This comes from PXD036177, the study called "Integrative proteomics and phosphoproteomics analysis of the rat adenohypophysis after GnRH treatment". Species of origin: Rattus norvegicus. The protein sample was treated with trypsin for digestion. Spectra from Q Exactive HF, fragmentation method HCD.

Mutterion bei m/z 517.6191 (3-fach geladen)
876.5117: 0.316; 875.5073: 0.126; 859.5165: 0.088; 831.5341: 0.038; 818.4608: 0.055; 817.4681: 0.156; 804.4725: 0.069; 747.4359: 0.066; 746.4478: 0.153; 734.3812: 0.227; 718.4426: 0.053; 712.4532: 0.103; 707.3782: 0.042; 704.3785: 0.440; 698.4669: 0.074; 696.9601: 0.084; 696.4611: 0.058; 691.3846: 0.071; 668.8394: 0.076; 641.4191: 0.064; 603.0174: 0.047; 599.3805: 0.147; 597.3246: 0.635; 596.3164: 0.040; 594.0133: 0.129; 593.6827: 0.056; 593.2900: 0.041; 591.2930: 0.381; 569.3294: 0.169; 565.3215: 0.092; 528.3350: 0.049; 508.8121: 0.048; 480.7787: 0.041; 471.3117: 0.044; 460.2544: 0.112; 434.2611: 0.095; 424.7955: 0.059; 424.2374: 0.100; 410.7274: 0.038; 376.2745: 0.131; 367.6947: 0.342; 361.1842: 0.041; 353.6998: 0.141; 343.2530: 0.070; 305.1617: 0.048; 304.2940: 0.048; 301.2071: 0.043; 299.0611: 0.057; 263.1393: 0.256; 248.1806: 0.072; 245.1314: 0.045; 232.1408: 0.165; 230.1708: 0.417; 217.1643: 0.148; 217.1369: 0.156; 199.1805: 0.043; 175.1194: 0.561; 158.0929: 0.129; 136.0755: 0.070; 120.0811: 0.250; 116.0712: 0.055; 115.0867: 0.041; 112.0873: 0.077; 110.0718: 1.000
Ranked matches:
* (+229.16)-FGYHIIMVEGR [confident]
Chemical formula: C69[13C]4H112N17[15N]O17S
Monoisotopic mass: 1549.8278 Da
Share of listed intensity explained: 62%
Protein match: Peptidyl-prolyl cis-trans isomerase (Pin4, A6IQE1)
Order not shown by the fragments: F1-G2
Annotation:
876.5117: 0.316 = none; 875.5073: 0.126 = none; 859.5165: 0.088 = none; 831.5341: 0.038 = none; 818.4608: 0.055 = none; 817.4681: 0.156 = y7; 804.4725: 0.069 = none; 747.4359: 0.066 = none; 746.4478: 0.153 = none; 734.3812: 0.227 = b4; 718.4426: 0.053 = none; 712.4532: 0.103 = none; 707.3782: 0.042 = none; 704.3785: 0.440 = y6; 698.4669: 0.074 = none; 696.9601: 0.084 = none; 696.4611: 0.058 = none; 691.3846: 0.071 = none; 668.8394: 0.076 = none; 641.4191: 0.064 = none; 603.0174: 0.047 = none; 599.3805: 0.147 = none; 597.3246: 0.635 = b3; 596.3164: 0.040 = none; 594.0133: 0.129 = none; 593.6827: 0.056 = none; 593.2900: 0.041 = none; 591.2930: 0.381 = y5; 569.3294: 0.169 = a3; 565.3215: 0.092 = none; 528.3350: 0.049 = none; 508.8121: 0.048 = none; 480.7787: 0.041 = b6^2+; 471.3117: 0.044 = none; 460.2544: 0.112 = y4; 434.2611: 0.095 = b2; 424.7955: 0.059 = none; 424.2374: 0.100 = b5^2+; 410.7274: 0.038 = none; 376.2745: 0.131 = none; 367.6947: 0.342 = b4^2+; 361.1842: 0.041 = y3; 353.6998: 0.141 = none; 343.2530: 0.070 = none; 305.1617: 0.048 = none; 304.2940: 0.048 = none; 301.2071: 0.043 = none; 299.0611: 0.057 = none; 263.1393: 0.256 = none; 248.1806: 0.072 = none; 245.1314: 0.045 = internal IM; 232.1408: 0.165 = y2; 230.1708: 0.417 = cleaved tag; 217.1643: 0.148 = none; 217.1369: 0.156 = internal IM-28; 199.1805: 0.043 = none; 175.1194: 0.561 = y1; 158.0929: 0.129 = y1-17; 136.0755: 0.070 = Imm-Y; 120.0811: 0.250 = Imm-F; 116.0712: 0.055 = none; 115.0867: 0.041 = none; 112.0873: 0.077 = Imm-R-17; 110.0718: 1.000 = Imm-H